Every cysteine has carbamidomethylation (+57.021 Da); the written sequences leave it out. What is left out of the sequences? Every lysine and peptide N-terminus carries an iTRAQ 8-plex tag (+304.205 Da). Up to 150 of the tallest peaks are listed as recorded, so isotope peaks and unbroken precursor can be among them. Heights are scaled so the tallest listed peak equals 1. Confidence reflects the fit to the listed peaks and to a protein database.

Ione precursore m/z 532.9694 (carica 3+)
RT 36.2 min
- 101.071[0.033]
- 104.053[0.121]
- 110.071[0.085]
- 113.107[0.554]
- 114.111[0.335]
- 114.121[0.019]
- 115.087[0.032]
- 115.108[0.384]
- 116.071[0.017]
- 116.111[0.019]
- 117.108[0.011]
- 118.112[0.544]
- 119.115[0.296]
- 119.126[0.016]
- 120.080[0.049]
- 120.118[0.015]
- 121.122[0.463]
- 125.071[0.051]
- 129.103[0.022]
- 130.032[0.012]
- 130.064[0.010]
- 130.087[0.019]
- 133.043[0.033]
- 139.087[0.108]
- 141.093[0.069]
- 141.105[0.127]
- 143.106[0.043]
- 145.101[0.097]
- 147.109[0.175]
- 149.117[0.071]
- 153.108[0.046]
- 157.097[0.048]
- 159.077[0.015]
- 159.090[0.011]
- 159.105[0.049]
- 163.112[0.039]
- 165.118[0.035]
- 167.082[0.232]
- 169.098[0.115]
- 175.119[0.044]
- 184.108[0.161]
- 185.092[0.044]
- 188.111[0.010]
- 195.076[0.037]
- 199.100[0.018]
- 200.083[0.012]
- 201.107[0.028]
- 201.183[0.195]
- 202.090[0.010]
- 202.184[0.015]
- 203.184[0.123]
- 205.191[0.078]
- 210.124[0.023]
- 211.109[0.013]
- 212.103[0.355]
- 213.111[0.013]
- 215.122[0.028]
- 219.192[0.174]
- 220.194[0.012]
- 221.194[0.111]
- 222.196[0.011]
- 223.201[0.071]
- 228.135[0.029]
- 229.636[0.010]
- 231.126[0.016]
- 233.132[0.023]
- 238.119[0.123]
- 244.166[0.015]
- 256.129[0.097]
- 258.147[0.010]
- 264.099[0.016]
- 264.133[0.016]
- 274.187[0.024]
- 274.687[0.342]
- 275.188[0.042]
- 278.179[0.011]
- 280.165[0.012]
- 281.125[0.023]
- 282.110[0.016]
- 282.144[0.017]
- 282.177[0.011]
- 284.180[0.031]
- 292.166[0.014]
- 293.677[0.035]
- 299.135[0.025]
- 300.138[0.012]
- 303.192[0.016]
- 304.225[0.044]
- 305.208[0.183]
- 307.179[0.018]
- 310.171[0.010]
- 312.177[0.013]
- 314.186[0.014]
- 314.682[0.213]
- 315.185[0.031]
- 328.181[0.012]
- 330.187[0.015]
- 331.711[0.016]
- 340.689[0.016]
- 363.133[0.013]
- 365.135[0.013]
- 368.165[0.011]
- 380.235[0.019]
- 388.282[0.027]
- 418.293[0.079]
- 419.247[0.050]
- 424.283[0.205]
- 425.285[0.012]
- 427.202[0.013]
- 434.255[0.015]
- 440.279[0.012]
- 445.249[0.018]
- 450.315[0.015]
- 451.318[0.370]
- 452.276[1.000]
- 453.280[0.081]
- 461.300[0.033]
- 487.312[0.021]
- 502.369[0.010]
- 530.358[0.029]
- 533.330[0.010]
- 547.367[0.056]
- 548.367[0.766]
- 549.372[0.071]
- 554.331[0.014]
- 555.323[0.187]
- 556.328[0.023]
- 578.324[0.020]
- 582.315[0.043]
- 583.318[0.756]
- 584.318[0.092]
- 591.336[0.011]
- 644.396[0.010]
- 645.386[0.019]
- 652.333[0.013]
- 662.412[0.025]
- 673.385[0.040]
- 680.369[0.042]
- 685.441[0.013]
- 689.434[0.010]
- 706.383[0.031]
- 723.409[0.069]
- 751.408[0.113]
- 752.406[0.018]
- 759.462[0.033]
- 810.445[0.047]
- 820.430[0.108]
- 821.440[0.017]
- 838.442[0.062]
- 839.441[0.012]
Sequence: FMPASPNPK
Reliability: 0.99
Lower-ranked matches: -
Molecular formula: C59[13C]14H117N17[15N]2O18S
Bonds covered: 8 of 8
Source protein: Vitamin D-binding protein (GC, A0A8C2RP84)
Position in protein: 336-344
Precursor neutral mass: 1595.886 Da
Order taken from the database: none
Matched peaks:
104.053	imm(M)
113.107	reporter ion
114.111	reporter ion
114.121	reporter ion
115.108	reporter ion
116.111	reporter ion
117.108	reporter ion
118.112	reporter ion
119.115	reporter ion
120.118	reporter ion
121.122	reporter ion
157.097	internal-SP-28
159.077	internal-AS
167.082	internal-SP-18
169.098	internal-PA
184.108	internal-PN-28
185.092	internal-SP
212.103	internal-PN
238.119	internal-PAS-18
256.129	internal-PAS
274.687	y2^2
275.188	y2^2 isotope
281.125	internal-SPN-18
299.135	internal-SPN
300.138	internal-MPA
305.208	tag ion
331.711	y3^2
380.235	y4^2
424.283	a1
425.285	a1 isotope
451.318	y1
452.276	b1
453.280	b1 isotope
530.358	y2-18
548.367	y2
549.372	y2 isotope
555.323	a2
556.328	a2 isotope
583.318	b2
584.318	b2 isotope
644.396	y3-18
645.386	y3-17
662.412	y3
680.369	b3
723.409	a4
751.408	b4
752.406	b4 isotope
759.462	y4
810.445	a5
820.430	b5-18
821.440	b5-18 isotope
838.442	b5
839.441	b5 isotope

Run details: Sample from Capra hircus. Conditions of this sample: strain: Anhui white goat; material: ovary; itraq mix: prepubertal and pubertal ovaries. The proteins had been digested by trypsin. Which instrument? Q Exactive HF.